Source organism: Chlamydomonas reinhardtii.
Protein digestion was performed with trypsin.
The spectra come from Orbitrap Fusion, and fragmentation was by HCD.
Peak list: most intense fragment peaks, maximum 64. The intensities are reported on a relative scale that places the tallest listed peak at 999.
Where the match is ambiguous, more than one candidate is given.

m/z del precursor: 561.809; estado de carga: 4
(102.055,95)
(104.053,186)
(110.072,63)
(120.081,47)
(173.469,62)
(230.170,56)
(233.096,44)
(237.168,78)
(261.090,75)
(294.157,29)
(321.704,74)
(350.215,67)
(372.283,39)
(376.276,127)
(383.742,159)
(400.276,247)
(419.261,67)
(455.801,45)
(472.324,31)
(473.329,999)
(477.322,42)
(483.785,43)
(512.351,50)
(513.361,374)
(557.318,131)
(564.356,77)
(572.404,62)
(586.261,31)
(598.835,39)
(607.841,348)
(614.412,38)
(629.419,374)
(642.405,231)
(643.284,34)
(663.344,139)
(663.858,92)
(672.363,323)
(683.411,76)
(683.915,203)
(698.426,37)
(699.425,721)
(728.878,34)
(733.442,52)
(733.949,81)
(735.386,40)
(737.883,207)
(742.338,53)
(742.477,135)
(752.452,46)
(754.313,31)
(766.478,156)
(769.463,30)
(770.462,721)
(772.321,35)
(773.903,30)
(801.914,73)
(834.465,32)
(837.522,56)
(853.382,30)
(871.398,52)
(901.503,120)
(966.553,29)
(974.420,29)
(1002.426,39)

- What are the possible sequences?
  (tmt)-GLLEGAMETFEAHGVPK(tmt)
Est. probability: 99%

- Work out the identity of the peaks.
  473.329 (y(2)), 770.462 (b(6)), 699.425 (b(5)), 513.361 (b(3)), 629.419 (y(4)), 607.841 (y(9) 2+), 672.363 (y(10) 2+), 400.276 (b(2)), 642.405 (b(4)), 737.883 (y(11) 2+), 104.053 (Imm-M), 383.742 (y(5) 2+), 766.478 (y(5)), 557.318 (y(8) 2+), 376.276 (y(1)), 901.503 (b(7)), 102.055 (Imm-E), 237.168 (y(2) 2+), 261.090 (internal ME), 801.914 (y(13) 2+), 419.261 (y(6) 2+), 110.072 (Imm-H), 572.404 (y(3)), 837.522 (y(6)), 230.170 (intact tag), 120.081 (Imm-F), 752.452 (b(6)-H2O), 233.096 (internal ME-CO), 483.785 (y(7) 2+), 372.283 (a(2)), 598.835 (y(9)-H2O 2+), 614.412 (a(4)), 728.878 (y(11)-H2O 2+), 966.553 (y(7)), 294.157 (internal HGV)

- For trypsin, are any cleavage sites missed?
  No missed cleavages.